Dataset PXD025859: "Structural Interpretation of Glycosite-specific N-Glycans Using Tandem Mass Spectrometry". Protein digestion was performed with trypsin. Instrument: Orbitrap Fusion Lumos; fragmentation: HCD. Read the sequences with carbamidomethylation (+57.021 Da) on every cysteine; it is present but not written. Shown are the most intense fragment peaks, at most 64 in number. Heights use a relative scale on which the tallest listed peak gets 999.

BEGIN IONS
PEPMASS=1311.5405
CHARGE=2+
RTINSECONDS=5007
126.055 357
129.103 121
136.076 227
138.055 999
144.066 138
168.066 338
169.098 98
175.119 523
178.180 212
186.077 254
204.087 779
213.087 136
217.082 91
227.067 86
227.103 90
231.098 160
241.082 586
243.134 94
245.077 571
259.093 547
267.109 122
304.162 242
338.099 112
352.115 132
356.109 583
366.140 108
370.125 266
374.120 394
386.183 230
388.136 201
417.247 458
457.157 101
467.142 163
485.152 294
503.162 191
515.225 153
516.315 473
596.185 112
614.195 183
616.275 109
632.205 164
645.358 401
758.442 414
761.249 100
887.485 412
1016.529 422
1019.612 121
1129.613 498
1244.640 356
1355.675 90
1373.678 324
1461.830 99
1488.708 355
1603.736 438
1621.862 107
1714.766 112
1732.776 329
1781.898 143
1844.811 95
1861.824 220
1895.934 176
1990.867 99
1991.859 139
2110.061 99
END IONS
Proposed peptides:
- EEDEEEEEDDEDLEELEVLER, high
Calculated monoisotopic mass: 2621.0512 Da; Cleavages seen: 19 of 20; Protein: Reticulon-4 (Rtn4, Q99P72); Stretches of unproven order: none
Peaks accounted for:
- 175.119: y_1
- 304.162: y_2
- 417.247: y_3
- 516.315: y_4
- 645.358: y_5
- 758.442: y_6
- 887.485: y_7
- 1016.529: y_8
- 1129.613: y_9
- 1244.640: y_10
- 1373.678: y_11
- 1488.708: y_12
- 1603.736: y_13
- 1732.776: y_14
- 1861.824: y_15
- 1990.867: y_16
- 259.093: b_2
- 374.120: b_3
- 503.162: b_4
- 632.205: b_5
- 761.249: b_6
- 1355.675: y_11-H2O
- 1714.766: y_14-H2O
- 1844.811: y_15-NH3
- 241.082: b_2-H2O
- 356.109: b_3-H2O
- 485.152: b_4-H2O
- 614.195: b_5-H2O
- 231.098: a_2
- 217.082: int(ED-CO)
- 227.067: int(ED-H2O)
- 243.134: int(LE)
- 245.077: int(ED)
- 370.125: int(EEE-H2O)
- 388.136: int(EEE)
- 1991.859: y_16 13C